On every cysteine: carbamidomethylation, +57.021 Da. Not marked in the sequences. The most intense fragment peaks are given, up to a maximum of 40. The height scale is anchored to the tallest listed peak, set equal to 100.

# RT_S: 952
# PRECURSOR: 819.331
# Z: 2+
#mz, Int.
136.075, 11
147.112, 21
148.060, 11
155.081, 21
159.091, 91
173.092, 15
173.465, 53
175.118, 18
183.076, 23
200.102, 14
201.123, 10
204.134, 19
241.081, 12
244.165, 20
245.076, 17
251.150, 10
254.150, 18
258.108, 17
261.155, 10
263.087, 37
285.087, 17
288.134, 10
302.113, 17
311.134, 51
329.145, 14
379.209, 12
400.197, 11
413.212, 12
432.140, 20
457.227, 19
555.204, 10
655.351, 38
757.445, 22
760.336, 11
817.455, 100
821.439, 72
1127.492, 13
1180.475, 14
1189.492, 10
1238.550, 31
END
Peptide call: EAQEDADKNSTWDE 90%
Theoretical neutral mass: 1636.6489 Da
Bond coverage: 5 of 13
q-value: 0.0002
Measured neutral mass: 1636.647 Da
Residues the ladder does not order: E1-Q3, D5-T11
Ions assigned:
y1+: 148.060
W immonium: 159.091
a2+: 173.092
b2-H2O+: 183.076
y2-H2O+: 245.076
y2+: 263.087
b3-H2O+: 311.134
b3+: 329.145
b5-H2O+: 555.204
y10+: 1180.475
b11+: 1189.492

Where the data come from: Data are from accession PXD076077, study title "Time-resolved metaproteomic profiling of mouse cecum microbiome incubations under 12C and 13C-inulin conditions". Digestion was done with trypsin. Spectra were recorded on Orbitrap Fusion using HCD fragmentation.